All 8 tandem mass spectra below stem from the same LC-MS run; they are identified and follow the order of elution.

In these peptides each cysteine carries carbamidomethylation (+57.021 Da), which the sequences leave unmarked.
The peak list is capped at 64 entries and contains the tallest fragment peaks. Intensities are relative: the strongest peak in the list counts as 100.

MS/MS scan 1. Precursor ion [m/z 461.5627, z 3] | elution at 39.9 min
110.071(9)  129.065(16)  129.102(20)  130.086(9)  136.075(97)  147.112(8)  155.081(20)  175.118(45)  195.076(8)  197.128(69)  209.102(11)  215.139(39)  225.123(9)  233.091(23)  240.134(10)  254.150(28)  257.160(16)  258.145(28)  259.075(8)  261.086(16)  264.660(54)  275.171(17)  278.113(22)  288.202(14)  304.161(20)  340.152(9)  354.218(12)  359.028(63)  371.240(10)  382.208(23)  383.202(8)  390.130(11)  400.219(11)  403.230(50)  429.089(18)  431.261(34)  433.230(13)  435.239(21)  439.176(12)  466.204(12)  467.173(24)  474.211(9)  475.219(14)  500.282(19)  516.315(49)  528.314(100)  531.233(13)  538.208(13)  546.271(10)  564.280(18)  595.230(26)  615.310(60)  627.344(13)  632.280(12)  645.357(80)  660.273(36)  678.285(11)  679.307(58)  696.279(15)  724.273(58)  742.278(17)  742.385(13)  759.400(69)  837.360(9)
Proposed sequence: EM(ox)AHAGELPGVQK
Estimated confidence: 90%
PTMs: oxidation on M2; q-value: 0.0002; Protein: Small ribosomal subunit protein uS14B (rpsZ, P9WH57)
Peak identities:
110.071(9) [H immonium]  129.065(16) [?]  129.102(20) [y1-H2O]  130.086(9) [y1-NH3]  136.075(97) [?]  147.112(8) [y1]  155.081(20) [?]  175.118(45) [?]  195.076(8) [?]  197.128(69) [?]  209.102(11) [?]  215.139(39) [?]  225.123(9) [?]  233.091(23) [?]  240.134(10) [?]  254.150(28) [internal PGV]  257.160(16) [y2-H2O]  258.145(28) [y2-NH3]  259.075(8) [b2-H2O]  261.086(16) [?]  264.660(54) [y5 2+]  275.171(17) [y2]  278.113(22) [?]  288.202(14) [?]  304.161(20) [?]  340.152(9) [?]  354.218(12) [?]  359.028(63) [?]  371.240(10) [?]  382.208(23) [internal PGVQ]  383.202(8) [?]  390.130(11) [?]  400.219(11) [?]  403.230(50) [?]  429.089(18) [?]  431.261(34) [y4]  433.230(13) [?]  435.239(21) [?]  439.176(12) [?]  466.204(12) [?]  467.173(24) [b4-H2O]  474.211(9) [?]  475.219(14) [?]  500.282(19) [?]  516.315(49) [?]  528.314(100) [y5]  531.233(13) [?]  538.208(13) [b5-H2O]  546.271(10) [?]  564.280(18) [?]  595.230(26) [b6-H2O]  615.310(60) [?]  627.344(13) [?]  632.280(12) [?]  645.357(80) [?]  660.273(36) [?]  678.285(11) [b7-CH4SO]  679.307(58) [?]  696.279(15) [?]  724.273(58) [b7-H2O]  742.278(17) [b7]  742.385(13) [?]  759.400(69) [?]  837.360(9) [b8-H2O]
Probably co-isolated: YNELVER [z=2] - 175.118 = y1, 278.113 = b2, 304.161 = y2, 403.230 = y3, 516.315 = y4, 645.357 = y5, 759.400 = y6

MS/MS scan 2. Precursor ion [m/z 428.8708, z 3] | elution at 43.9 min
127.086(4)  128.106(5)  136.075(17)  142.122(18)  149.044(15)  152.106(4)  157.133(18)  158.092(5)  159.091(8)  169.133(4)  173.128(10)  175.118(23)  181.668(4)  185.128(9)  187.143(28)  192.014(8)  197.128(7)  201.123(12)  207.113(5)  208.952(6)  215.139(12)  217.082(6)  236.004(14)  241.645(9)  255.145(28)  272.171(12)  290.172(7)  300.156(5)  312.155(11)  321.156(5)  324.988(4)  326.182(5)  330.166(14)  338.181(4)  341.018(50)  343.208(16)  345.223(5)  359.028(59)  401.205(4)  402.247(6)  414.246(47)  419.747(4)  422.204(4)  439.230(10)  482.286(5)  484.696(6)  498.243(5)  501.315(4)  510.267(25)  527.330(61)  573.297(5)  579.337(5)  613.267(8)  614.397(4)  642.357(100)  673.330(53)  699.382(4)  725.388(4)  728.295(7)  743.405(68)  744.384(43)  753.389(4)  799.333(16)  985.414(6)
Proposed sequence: VTVWADDEHGR
Estimated confidence: 90%
PTMs: none; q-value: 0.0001; Protein: Probable oxidoreductase (Rv2776c, O86347)
Peak identities:
127.086(4) [?]  128.106(5) [?]  136.075(17) [?]  142.122(18) [?]  149.044(15) [?]  152.106(4) [?]  157.133(18) [?]  158.092(5) [y1-NH3]  159.091(8) [W immonium]  169.133(4) [?]  173.128(10) [a2]  175.118(23) [y1]  181.668(4) [?]  185.128(9) [?]  187.143(28) [?]  192.014(8) [?]  197.128(7) [?]  201.123(12) [b2]  207.113(5) [?]  208.952(6) [?]  215.139(12) [?]  217.082(6) [?]  236.004(14) [?]  241.645(9) [?]  255.145(28) [?]  272.171(12) [?]  290.172(7) [?]  300.156(5) [?]  312.155(11) [?]  321.156(5) [?]  324.988(4) [?]  326.182(5) [?]  330.166(14) [?]  338.181(4) [?]  341.018(50) [?]  343.208(16) [?]  345.223(5) [?]  359.028(59) [?]  401.205(4) [?]  402.247(6) [?]  414.246(47) [?]  419.747(4) [?]  422.204(4) [?]  439.230(10) [?]  482.286(5) [?]  484.696(6) [y8-NH3 2+]  498.243(5) [y4]  501.315(4) [?]  510.267(25) [?]  527.330(61) [?]  573.297(5) [?]  579.337(5) [?]  613.267(8) [y5]  614.397(4) [?]  642.357(100) [?]  673.330(53) [?]  699.382(4) [?]  725.388(4) [?]  728.295(7) [y6]  743.405(68) [?]  744.384(43) [?]  753.389(4) [?]  799.333(16) [y7]  985.414(6) [y8]

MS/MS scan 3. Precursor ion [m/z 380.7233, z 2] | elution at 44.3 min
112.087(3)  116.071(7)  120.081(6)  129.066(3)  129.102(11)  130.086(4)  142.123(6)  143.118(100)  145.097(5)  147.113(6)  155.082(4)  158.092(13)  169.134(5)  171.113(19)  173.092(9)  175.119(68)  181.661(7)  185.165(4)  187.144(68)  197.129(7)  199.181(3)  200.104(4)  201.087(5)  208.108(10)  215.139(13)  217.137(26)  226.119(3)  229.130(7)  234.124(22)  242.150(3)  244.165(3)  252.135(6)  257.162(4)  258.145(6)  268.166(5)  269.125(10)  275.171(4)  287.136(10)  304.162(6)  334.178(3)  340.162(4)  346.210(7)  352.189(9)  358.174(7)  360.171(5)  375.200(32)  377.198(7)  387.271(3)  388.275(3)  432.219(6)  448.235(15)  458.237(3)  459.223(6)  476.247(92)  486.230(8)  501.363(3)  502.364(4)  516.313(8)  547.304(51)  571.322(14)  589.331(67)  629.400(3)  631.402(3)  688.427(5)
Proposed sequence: MIGIAQK
Estimated confidence: 90%
Alternatives: GLLTAER isolated at M+1, probability 5%
More than one sequence is compatible with the scan.
PTMs: none; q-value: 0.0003; Protein: KsdD-like steroid dehydrogenase Rv0785 (Rv0785, P71838)
Peak identities for the leading candidate:
112.087(3) [?]  116.071(7) [?]  120.081(6) [?]  129.066(3) [?]  129.102(11) [y1-H2O]  130.086(4) [y1-NH3]  142.123(6) [?]  143.118(100) [?]  145.097(5) [?]  147.113(6) [y1]  155.082(4) [?]  158.092(13) [?]  169.134(5) [?]  171.113(19) [?]  173.092(9) [?]  175.119(68) [?]  181.661(7) [?]  185.165(4) [?]  187.144(68) [?]  197.129(7) [?]  199.181(3) [?]  200.104(4) [?]  201.087(5) [?]  208.108(10) [?]  215.139(13) [?]  217.137(26) [a2]  226.119(3) [?]  229.130(7) [?]  234.124(22) [?]  242.150(3) [?]  244.165(3) [?]  252.135(6) [?]  257.162(4) [y2-H2O]  258.145(6) [y2-NH3]  268.166(5) [?]  269.125(10) [?]  275.171(4) [y2]  287.136(10) [?]  304.162(6) [?]  334.178(3) [?]  340.162(4) [?]  346.210(7) [y3]  352.189(9) [?]  358.174(7) [?]  360.171(5) [?]  375.200(32) [?]  377.198(7) [?]  387.271(3) [?]  388.275(3) [?]  432.219(6) [?]  448.235(15) [?]  458.237(3) [?]  459.223(6) [?]  476.247(92) [?]  486.230(8) [?]  501.363(3) [?]  502.364(4) [?]  516.313(8) [y5]  547.304(51) [?]  571.322(14) [?]  589.331(67) [?]  629.400(3) [y6]  631.402(3) [?]  688.427(5) [?]

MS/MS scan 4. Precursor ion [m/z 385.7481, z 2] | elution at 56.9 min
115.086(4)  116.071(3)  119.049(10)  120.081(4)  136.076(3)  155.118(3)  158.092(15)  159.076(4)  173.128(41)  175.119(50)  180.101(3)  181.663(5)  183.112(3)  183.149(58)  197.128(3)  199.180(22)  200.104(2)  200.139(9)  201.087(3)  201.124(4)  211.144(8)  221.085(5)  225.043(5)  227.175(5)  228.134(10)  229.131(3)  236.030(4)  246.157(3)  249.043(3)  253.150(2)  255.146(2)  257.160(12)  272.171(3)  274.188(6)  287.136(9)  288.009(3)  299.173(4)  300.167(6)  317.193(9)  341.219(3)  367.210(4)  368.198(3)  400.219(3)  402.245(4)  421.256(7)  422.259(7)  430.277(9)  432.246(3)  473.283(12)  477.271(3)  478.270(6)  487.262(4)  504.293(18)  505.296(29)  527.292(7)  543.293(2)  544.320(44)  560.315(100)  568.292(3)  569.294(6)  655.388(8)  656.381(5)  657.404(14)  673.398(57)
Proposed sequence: LLNIAAR
Estimated confidence: 99%
PTMs: none; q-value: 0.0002; Protein: DUF4262 domain-containing protein (Rv1907c, L0TAY1)
Peak identities:
115.086(4) [?]  116.071(3) [?]  119.049(10) [?]  120.081(4) [?]  136.076(3) [?]  155.118(3) [?]  158.092(15) [y1-NH3]  159.076(4) [?]  173.128(41) [?]  175.119(50) [y1]  180.101(3) [?]  181.663(5) [?]  183.112(3) [?]  183.149(58) [?]  197.128(3) [?]  199.180(22) [a2]  200.104(2) [?]  200.139(9) [?]  201.087(3) [?]  201.124(4) [?]  211.144(8) [?]  221.085(5) [?]  225.043(5) [?]  227.175(5) [b2]  228.134(10) [?]  229.131(3) [y2-NH3]  236.030(4) [?]  246.157(3) [y2]  249.043(3) [?]  253.150(2) [?]  255.146(2) [?]  257.160(12) [?]  272.171(3) [?]  274.188(6) [?]  287.136(9) [?]  288.009(3) [?]  299.173(4) [internal NIA]  300.167(6) [y3-NH3]  317.193(9) [y3]  341.219(3) [b3]  367.210(4) [?]  368.198(3) [?]  400.219(3) [?]  402.245(4) [?]  421.256(7) [?]  422.259(7) [?]  430.277(9) [y4]  432.246(3) [?]  473.283(12) [?]  477.271(3) [?]  478.270(6) [?]  487.262(4) [?]  504.293(18) [?]  505.296(29) [?]  527.292(7) [y5-NH3]  543.293(2) [?]  544.320(44) [y5]  560.315(100) [?]  568.292(3) [?]  569.294(6) [?]  655.388(8) [?]  656.381(5) [?]  657.404(14) [y6]  673.398(57) [?]

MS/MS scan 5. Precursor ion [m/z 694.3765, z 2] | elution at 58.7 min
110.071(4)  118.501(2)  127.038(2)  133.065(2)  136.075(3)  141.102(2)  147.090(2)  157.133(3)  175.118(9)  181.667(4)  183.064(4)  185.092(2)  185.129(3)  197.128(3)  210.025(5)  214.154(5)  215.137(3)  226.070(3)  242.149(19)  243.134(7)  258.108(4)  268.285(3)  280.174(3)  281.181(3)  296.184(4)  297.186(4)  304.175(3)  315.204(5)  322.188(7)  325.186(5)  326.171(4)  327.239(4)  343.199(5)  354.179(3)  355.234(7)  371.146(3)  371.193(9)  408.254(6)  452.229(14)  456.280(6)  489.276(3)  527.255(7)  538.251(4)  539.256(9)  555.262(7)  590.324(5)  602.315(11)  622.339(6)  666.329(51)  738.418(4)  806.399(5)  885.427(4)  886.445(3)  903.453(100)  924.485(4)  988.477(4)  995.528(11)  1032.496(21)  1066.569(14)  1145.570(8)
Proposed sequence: ALHAAADELLAHR
Estimated confidence: 99%
PTMs: none; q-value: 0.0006; Protein: Gamma-glutamyl phosphate reductase (proA, P9WHV1)
Peak identities:
110.071(4) [H immonium]  118.501(2) [?]  127.038(2) [?]  133.065(2) [?]  136.075(3) [?]  141.102(2) [?]  147.090(2) [?]  157.133(3) [a2]  175.118(9) [y1]  181.667(4) [?]  183.064(4) [?]  185.092(2) [?]  185.129(3) [b2]  197.128(3) [?]  210.025(5) [?]  214.154(5) [?]  215.137(3) [?]  226.070(3) [?]  242.149(19) [?]  243.134(7) [?]  258.108(4) [?]  268.285(3) [?]  280.174(3) [?]  281.181(3) [?]  296.184(4) [?]  297.186(4) [?]  304.175(3) [b3-H2O]  315.204(5) [?]  322.188(7) [b3]  325.186(5) [?]  326.171(4) [?]  327.239(4) [?]  343.199(5) [?]  354.179(3) [?]  355.234(7) [?]  371.146(3) [?]  371.193(9) [?]  408.254(6) [?]  452.229(14) [?]  456.280(6) [?]  489.276(3) [?]  527.255(7) [?]  538.251(4) [?]  539.256(9) [?]  555.262(7) [?]  590.324(5) [?]  602.315(11) [y11 2+]  622.339(6) [?]  666.329(51) [?]  738.418(4) [y6]  806.399(5) [?]  885.427(4) [?]  886.445(3) [?]  903.453(100) [?]  924.485(4) [y8]  988.477(4) [?]  995.528(11) [y9]  1032.496(21) [?]  1066.569(14) [y10]  1145.570(8) [?]
Probably co-isolated: AGILEPSETSQVR [z=2] - 242.149 = b3, 355.234 = b4, 489.276 = y4, 590.324 = y5, 806.399 = y7, 903.453 = y8, 1032.496 = y9

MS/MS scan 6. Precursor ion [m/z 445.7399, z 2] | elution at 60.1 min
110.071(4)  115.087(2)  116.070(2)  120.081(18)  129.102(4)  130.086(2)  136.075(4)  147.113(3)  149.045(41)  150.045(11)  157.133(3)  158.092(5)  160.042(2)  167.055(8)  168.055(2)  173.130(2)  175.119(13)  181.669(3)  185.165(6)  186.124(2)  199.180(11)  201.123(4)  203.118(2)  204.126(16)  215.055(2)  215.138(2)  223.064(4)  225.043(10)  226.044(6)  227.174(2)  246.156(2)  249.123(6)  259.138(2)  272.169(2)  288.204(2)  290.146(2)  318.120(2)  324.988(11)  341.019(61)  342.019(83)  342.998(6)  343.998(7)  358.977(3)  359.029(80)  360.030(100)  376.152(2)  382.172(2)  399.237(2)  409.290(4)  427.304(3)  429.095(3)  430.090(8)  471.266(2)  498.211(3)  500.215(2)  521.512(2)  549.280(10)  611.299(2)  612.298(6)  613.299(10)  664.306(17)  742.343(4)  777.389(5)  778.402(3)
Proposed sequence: IIDWSTR
Estimated confidence: 90%
PTMs: none; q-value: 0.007; Protein: Probable cation-transporting ATPase G (ctpG, P9WPS7)
Peak identities:
110.071(4) [?]  115.087(2) [?]  116.070(2) [?]  120.081(18) [?]  129.102(4) [?]  130.086(2) [?]  136.075(4) [?]  147.113(3) [?]  149.045(41) [?]  150.045(11) [?]  157.133(3) [?]  158.092(5) [y1-NH3]  160.042(2) [?]  167.055(8) [?]  168.055(2) [?]  173.130(2) [?]  175.119(13) [y1]  181.669(3) [?]  185.165(6) [?]  186.124(2) [?]  199.180(11) [a2]  201.123(4) [?]  203.118(2) [?]  204.126(16) [?]  215.055(2) [?]  215.138(2) [?]  223.064(4) [?]  225.043(10) [?]  226.044(6) [?]  227.174(2) [b2]  246.156(2) [?]  249.123(6) [?]  259.138(2) [y2-NH3]  272.169(2) [?]  288.204(2) [?]  290.146(2) [?]  318.120(2) [?]  324.988(11) [?]  341.019(61) [?]  342.019(83) [?]  342.998(6) [?]  343.998(7) [?]  358.977(3) [?]  359.029(80) [?]  360.030(100) [?]  376.152(2) [?]  382.172(2) [?]  399.237(2) [?]  409.290(4) [?]  427.304(3) [?]  429.095(3) [?]  430.090(8) [?]  471.266(2) [?]  498.211(3) [?]  500.215(2) [?]  521.512(2) [?]  549.280(10) [y4]  611.299(2) [?]  612.298(6) [?]  613.299(10) [?]  664.306(17) [y5]  742.343(4) [?]  777.389(5) [y6]  778.402(3) [?]

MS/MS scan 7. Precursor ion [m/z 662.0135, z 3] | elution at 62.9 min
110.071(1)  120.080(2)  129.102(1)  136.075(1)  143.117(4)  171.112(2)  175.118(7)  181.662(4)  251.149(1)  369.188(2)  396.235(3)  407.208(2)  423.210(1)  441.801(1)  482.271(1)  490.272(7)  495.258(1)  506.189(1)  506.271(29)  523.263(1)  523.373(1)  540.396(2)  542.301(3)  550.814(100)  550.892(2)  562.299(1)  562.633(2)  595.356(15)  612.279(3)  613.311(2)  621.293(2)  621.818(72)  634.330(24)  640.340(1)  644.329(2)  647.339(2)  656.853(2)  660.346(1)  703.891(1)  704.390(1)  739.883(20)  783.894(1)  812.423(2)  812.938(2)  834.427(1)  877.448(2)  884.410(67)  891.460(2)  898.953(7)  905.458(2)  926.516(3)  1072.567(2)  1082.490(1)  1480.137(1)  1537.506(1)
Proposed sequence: AVETDRPDPLIRDPYAR
Estimated confidence: 90%
PTMs: none; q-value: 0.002; Protein: Putative S-adenosyl-L-methionine-dependent methyltransferase Rv0146 (Rv0146, P9WFJ3)
Peak identities:
110.071(1) [?]  120.080(2) [?]  129.102(1) [?]  136.075(1) [Y immonium]  143.117(4) [a2]  171.112(2) [b2]  175.118(7) [y1]  181.662(4) [?]  251.149(1) [?]  369.188(2) [internal DRP]  396.235(3) [?]  407.208(2) [?]  423.210(1) [?]  441.801(1) [?]  482.271(1) [internal IRDP]  490.272(7) [?]  495.258(1) [?]  506.189(1) [?]  506.271(29) [y4]  523.263(1) [?]  523.373(1) [?]  540.396(2) [?]  542.301(3) [y9-NH3 2+]  550.814(100) [y9 2+]  550.892(2) [?]  562.299(1) [y14 3+]  562.633(2) [y14 3+ isotope]  595.356(15) [internal PLIRD]  612.279(3) [?]  613.311(2) [?]  621.293(2) [y5]  621.818(72) [?]  634.330(24) [?]  640.340(1) [?]  644.329(2) [?]  647.339(2) [?]  656.853(2) [y11 2+]  660.346(1) [?]  703.891(1) [?]  704.390(1) [?]  739.883(20) [b13 2+]  783.894(1) [?]  812.423(2) [?]  812.938(2) [?]  834.427(1) [y14-NH3 2+]  877.448(2) [?]  884.410(67) [b8]  891.460(2) [?]  898.953(7) [y15-NH3 2+]  905.458(2) [b16 2+]  926.516(3) [?]  1072.567(2) [?]  1082.490(1) [?]  1480.137(1) [?]  1537.506(1) [?]

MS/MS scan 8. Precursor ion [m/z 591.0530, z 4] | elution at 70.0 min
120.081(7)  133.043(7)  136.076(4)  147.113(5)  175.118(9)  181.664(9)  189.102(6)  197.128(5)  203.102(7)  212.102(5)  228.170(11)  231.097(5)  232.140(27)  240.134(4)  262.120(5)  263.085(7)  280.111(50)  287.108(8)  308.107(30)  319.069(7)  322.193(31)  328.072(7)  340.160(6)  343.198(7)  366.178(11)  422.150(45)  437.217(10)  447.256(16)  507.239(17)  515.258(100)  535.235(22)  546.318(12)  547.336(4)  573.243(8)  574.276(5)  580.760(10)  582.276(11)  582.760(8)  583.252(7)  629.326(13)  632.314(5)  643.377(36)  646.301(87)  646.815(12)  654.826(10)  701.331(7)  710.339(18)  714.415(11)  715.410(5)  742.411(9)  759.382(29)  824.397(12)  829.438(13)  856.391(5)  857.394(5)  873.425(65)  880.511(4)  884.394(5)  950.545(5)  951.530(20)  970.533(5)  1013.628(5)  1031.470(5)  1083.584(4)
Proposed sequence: EVHALAESHGM(ox)LQLDAPVSGGVK
Estimated confidence: 90%
PTMs: oxidation on M11; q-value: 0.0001; Protein: Probable 3-hydroxyisobutyrate dehydrogenase (mmsB, P9WNY5)
Peak identities:
120.081(7) [?]  133.043(7) [?]  136.076(4) [?]  147.113(5) [y1]  175.118(9) [?]  181.664(9) [?]  189.102(6) [?]  197.128(5) [?]  203.102(7) [?]  212.102(5) [?]  228.170(11) [y2-H2O]  231.097(5) [?]  232.140(27) [?]  240.134(4) [?]  262.120(5) [?]  263.085(7) [?]  280.111(50) [?]  287.108(8) [?]  308.107(30) [?]  319.069(7) [?]  322.193(31) [y7 2+]  328.072(7) [?]  340.160(6) [?]  343.198(7) [y4-NH3]  366.178(11) [b3]  422.150(45) [?]  437.217(10) [b4]  447.256(16) [y5]  507.239(17) [b10-H2O 2+]  515.258(100) [?]  535.235(22) [?]  546.318(12) [?]  547.336(4) [?]  573.243(8) [?]  574.276(5) [?]  580.760(10) [b11-H2O 2+]  582.276(11) [?]  582.760(8) [?]  583.252(7) [?]  629.326(13) [?]  632.314(5) [?]  643.377(36) [y7]  646.301(87) [?]  646.815(12) [?]  654.826(10) [?]  701.331(7) [b13-H2O 2+]  710.339(18) [b13 2+]  714.415(11) [y8]  715.410(5) [?]  742.411(9) [?]  759.382(29) [?]  824.397(12) [b15 2+]  829.438(13) [y9]  856.391(5) [?]  857.394(5) [?]  873.425(65) [?]  880.511(4) [?]  884.394(5) [?]  950.545(5) [?]  951.530(20) [?]  970.533(5) [?]  1013.628(5) [?]  1031.470(5) [?]  1083.584(4) [?]
Probably co-isolated: CFNIMPADGR [z=2] - 175.118 = y1, 232.140 = y2, 308.107 = b2, 422.150 = b3, 515.258 = y5, 535.235 = b4, 646.301 = y6, 759.382 = y7, 873.425 = y8

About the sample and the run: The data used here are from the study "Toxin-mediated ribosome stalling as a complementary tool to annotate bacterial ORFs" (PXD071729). Source organism: Mycobacterium tuberculosis H37Rv. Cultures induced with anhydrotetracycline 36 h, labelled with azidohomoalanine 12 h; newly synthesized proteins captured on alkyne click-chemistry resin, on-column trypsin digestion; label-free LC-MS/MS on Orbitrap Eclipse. Digestion was done with trypsin. Acquired on Orbitrap Eclipse.